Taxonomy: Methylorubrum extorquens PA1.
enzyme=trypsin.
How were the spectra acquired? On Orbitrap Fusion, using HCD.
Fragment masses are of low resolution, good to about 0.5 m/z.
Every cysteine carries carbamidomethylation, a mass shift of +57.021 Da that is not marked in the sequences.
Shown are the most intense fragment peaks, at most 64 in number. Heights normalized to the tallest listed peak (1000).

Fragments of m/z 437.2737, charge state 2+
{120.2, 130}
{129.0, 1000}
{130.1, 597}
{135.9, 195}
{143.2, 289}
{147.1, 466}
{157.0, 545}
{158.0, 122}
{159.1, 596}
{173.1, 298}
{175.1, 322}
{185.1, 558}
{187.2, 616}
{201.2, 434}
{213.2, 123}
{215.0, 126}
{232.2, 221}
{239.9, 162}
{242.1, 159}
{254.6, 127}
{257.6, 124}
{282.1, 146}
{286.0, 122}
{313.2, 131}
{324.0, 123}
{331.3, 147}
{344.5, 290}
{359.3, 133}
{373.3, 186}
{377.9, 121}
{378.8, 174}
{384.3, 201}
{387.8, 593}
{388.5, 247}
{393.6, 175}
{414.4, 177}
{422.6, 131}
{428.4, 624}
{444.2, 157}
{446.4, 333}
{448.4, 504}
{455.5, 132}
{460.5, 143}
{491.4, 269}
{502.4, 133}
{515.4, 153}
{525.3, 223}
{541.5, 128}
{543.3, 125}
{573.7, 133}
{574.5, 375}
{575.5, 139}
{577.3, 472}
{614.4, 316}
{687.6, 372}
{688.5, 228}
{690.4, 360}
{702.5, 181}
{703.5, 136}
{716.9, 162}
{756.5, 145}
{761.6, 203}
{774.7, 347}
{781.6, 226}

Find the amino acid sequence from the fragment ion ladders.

Precursor m/z 437.2737 at 2+ works out to 872.533 Da neutral mass.

y ladder (C-terminus first), start = water + proton (19.018):
y1 147.1: +128.1 = K/Q
y3 331.3: +184.2 = a gap consistent with A + L/I, or P + S
y4 446.4: +115.1 = D
y5 574.5: +128.1 = K/Q
y6 687.6: +113.1 = L/I
y7 774.7: +87.1 = S
Last y ion to MH+: 98.8 = V

Beginning at a proton (1.007), read the b ions from the N-terminus:
b ion 187.2: +186.2 = a gap consistent with W, or A + D, or E + G, or S + V
b ion 543.3: +356.1 = a gap (residues unknown)
b ion 614.4: +71.1 = A
Spacing between the final b ion and MH+ minus water: 241.1 = a gap consistent with K/Q + L/I

b 614.4 plus y 147.1 differs from the neutral mass plus two protons by 113.0 = L/I

The match is VSLKDAIK (calculated mass 872.533 Da). These steps cannot tell L from I or K from Q.

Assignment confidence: 99%
Marked peaks:
147.1  y1
159.1  a2
187.2  b2
282.1  b3-H2O
331.3  y3
344.5  y6(2+)
387.8  y7(2+)
446.4  y4
543.3  b5
574.5  y5
575.5  y5 13C
614.4  b6
687.6  y6
774.7  y7